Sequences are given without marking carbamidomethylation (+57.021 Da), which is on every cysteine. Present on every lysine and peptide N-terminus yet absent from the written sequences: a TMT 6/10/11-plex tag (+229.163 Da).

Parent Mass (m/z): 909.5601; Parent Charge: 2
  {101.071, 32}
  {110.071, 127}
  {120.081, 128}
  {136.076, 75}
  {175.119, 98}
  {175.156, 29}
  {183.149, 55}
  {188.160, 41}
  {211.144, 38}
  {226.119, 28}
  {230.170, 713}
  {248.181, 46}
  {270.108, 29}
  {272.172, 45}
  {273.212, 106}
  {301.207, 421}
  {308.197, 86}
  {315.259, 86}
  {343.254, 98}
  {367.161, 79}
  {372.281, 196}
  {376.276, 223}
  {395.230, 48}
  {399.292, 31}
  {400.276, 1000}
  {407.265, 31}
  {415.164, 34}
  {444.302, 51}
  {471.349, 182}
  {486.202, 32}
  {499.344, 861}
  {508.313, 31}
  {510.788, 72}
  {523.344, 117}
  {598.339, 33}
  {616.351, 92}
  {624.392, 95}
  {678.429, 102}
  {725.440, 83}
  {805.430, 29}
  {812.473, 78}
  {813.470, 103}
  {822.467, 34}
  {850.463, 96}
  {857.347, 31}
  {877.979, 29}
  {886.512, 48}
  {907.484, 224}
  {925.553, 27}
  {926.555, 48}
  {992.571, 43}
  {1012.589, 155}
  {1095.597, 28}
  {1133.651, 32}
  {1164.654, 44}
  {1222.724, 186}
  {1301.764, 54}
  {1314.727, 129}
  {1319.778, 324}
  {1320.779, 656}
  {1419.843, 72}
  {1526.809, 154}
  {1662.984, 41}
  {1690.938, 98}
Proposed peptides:
1. AVVPPISLSTTFK (99%)
Mods: only the fixed ones | Molecular formula: C80[13C]8H146N16[15N]2O22 | Error: -0.6 ppm | Backbone bonds with an ion: 11 of 12 | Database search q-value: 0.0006 | Organism: Homo sapiens | Observed mass: 1817.106 Da | Order not shown by the fragments: P5-I6
Fragment ions: imm(F) = 120.081; int PI-CO = 183.149; int PI = 211.144; tag ion = 230.170; a1+ = 273.212; b1+ = 301.207; int PPI = 308.197; a2+ = 372.281; y1+ = 376.276; int PPIS = 395.230; b2+ = 400.276; int VPPI = 407.265; a3+ = 471.349; b3+ = 499.344; int PPISL = 508.313; y2+ = 523.344; y3+ = 624.392; y4+ = 725.440; y5+ = 812.473; y6+ = 925.553; y7+ = 1012.589; y9+ = 1222.724; y10-H2O+ = 1301.764; y10+ = 1319.778

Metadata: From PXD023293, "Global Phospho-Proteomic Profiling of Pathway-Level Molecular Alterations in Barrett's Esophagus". Sampled organism(s): Homo sapiens. The peptides come from proteins digested with trypsin. The experiment used Q Exactive HF-X as its mass spectrometer. The peak lists were processed by MaxQuant, which moves fragments of known charge to their 1+ m/z.